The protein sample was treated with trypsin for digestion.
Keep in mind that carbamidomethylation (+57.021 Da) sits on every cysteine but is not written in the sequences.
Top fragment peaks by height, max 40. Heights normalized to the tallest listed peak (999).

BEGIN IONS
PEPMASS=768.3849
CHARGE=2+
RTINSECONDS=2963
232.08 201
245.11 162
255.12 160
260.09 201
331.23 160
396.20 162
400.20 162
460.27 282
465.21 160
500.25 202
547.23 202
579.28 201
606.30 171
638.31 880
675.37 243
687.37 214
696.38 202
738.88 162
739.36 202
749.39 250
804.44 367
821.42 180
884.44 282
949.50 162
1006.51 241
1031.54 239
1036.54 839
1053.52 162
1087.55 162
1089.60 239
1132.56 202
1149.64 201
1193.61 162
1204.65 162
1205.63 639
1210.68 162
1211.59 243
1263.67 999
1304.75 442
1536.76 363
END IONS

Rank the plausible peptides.
GSQGGLSQDFVEALK
Estimated confidence: almost certain

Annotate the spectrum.
y3 331.23 | y4 460.27 | y7 821.42 | y8 949.50 | y9 1036.54 | y10 1149.64 | y12 1263.67 | y13++ 696.38 | b6 500.25 | y7-NH3 804.44 | y10-NH3 1132.56 | y13-H2O++ 687.37 | b3-H2O 255.12

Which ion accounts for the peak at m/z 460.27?
It is y4 at m/z 460.27: the last 4 residues (EALK), charge 1+.

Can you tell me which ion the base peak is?
The peak at m/z 1263.67 comes from y12, that is, the last 12 residues (GGLSQDFVEALK), charge 1+.